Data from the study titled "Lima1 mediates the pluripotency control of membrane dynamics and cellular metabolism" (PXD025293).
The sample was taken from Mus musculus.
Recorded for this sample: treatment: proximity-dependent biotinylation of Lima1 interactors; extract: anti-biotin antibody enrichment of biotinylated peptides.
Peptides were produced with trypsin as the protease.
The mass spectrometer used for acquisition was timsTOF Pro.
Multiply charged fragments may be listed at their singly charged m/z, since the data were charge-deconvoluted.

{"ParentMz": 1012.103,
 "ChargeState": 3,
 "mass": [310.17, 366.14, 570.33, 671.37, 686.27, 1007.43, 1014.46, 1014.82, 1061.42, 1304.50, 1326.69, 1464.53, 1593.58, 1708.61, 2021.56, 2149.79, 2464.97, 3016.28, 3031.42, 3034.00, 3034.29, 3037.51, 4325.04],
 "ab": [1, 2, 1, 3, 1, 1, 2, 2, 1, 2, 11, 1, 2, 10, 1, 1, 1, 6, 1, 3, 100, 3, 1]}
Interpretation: LGHM[Oxidation]AC[Carbamidomethyl]M[Oxidation]VENEC[Carbamidomethyl]EDPSQETITFLYK
Conf.: 90%
Calculated monoisotopic mass: 3033.2864 Da
Intensity explained: 85%
Bond coverage: 10 of 24
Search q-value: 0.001
Protein: DNA mismatch repair protein Msh6 (Msh6, P54276)
Species: Mus musculus
Measured neutral mass: 3033.287 Da
Peak annotations:
310.17	y2
570.33	y4
671.37	y5
1326.69	y11
686.27	b6
1061.42	b9
1304.50	b11
1464.53	b12
1593.58	b13
1708.61	b14
2149.79	b18
2464.97	b21
3034.29	p